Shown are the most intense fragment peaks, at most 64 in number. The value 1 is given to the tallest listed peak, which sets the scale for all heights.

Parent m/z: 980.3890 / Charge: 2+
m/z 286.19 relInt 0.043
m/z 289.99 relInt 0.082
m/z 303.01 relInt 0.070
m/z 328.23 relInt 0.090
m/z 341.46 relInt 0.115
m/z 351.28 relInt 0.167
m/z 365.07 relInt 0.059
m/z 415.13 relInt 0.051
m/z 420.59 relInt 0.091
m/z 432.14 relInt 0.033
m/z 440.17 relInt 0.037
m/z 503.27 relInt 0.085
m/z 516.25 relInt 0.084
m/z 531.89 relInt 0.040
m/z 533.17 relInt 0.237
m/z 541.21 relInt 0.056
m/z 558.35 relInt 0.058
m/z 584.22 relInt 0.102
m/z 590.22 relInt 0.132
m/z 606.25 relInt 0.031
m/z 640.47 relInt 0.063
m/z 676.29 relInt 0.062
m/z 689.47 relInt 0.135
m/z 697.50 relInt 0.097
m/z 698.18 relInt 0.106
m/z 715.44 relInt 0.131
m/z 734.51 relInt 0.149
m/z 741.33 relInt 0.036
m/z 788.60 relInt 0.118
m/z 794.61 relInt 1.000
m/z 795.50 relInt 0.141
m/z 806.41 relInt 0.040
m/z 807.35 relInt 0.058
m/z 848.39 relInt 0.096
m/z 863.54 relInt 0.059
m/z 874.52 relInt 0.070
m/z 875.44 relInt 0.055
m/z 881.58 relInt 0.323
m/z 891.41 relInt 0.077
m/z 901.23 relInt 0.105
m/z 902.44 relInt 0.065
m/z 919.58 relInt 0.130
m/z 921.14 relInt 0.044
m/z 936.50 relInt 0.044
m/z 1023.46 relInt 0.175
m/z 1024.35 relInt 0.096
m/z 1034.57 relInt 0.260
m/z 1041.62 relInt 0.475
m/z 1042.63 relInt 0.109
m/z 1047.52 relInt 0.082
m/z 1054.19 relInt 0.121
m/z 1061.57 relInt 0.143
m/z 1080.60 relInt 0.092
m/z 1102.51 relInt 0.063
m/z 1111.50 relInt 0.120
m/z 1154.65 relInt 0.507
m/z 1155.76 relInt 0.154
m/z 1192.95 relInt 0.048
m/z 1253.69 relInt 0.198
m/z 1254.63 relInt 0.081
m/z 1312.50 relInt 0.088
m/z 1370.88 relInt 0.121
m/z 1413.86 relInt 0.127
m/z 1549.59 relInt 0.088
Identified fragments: [(640.47, "y5"), (697.50, "y6 +G"), (794.61, "y7 +P"), (881.58, "y8 +S"), (1041.62, "y9 +C(cam)"), (1154.65, "y10 +I"), (1253.69, "y11 +V"), (1413.86, "y12 +C(cam)"), (806.41, "b6"), (919.58, "b7 +I"), (863.54, "y8-H2O"), (689.47, "b5-H2O"), (788.60, "b6-H2O"), (1061.57, "b8-H2O"), (891.41, "a7"), (795.50, "y7 M+1"), (1042.63, "y9 M+1"), (1155.76, "y10 M+1"), (1254.63, "y11 M+1")]
Likeliest peptide: C(cam)PEC(cam)C(cam)VIC(cam)SPGTYNSR - 90%
PTMs: carbamidomethylation on C1, carbamidomethylation on C4, carbamidomethylation on C5 and carbamidomethylation on C8; Molecular formula: C77H122N24O28S4; Share of listed intensity explained: 50%; Cleavages seen: 8 of 15; Species: Sus scrofa; Neutral mass: 1958.763 Da; Residues whose order the peaks leave open: C1-C4, T12-R16

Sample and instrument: The sample was sourced from Sus scrofa domesticus. Digestion of the proteins employed trypsin. Spectra from LTQ Orbitrap Velos, fragmentation method CID. Low-resolution MS/MS; allow 0.5 m/z on fragment masses.